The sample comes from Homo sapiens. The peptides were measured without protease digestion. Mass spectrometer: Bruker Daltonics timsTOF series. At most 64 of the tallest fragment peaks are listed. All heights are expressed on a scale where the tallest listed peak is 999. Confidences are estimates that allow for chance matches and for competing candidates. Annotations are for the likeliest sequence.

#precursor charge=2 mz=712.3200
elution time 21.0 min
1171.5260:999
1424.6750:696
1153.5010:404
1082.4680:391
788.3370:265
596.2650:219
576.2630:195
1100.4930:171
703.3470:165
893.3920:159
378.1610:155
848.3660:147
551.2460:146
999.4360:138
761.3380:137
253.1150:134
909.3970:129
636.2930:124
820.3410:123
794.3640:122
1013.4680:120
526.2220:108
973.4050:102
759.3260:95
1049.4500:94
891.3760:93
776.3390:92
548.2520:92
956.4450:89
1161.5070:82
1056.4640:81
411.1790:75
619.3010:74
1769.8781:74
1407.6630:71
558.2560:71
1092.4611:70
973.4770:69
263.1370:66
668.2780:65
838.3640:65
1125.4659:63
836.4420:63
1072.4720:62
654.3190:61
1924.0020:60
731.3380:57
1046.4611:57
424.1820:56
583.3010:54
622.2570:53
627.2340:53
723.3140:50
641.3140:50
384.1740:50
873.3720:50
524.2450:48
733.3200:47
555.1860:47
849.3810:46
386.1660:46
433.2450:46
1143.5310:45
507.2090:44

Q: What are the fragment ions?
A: 253.1150 (y2), 263.1370 (b2), 378.1610 (b3), 411.1790 (int. DPTP), 424.1820 (int. PDPN), 558.2560 (b5-H2O), 576.2630 (b5), 596.2650 (int. PDPNTA), 636.2930 (y6), 733.3200 (y7-H2O), 788.3370 (b7), 848.3660 (y8), 849.3810 (y8 13C), 999.4360 (b9), 1046.4611 (y10), 1072.4720 (a10), 1082.4680 (b10-H2O), 1100.4930 (b10), 1143.5310 (a11), 1153.5010 (b11-H2O), 1161.5070 (y11), 1171.5260 (b11)

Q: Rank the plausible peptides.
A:
* YVDPTPDPNTAYA - near certain, 99%

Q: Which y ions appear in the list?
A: y2, y6, y8, y10 and y11.

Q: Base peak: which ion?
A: m/z 1171.5260 corresponds to b11, i.e. the first 11 residues (YVDPTPDPNTA), charge 1+.

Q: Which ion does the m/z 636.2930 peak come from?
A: m/z 636.2930 = y6; the last 6 residues (PNTAYA), charge 1+.

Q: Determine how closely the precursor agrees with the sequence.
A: The error is -3.4 ppm relative to the theoretical m/z of 712.3224.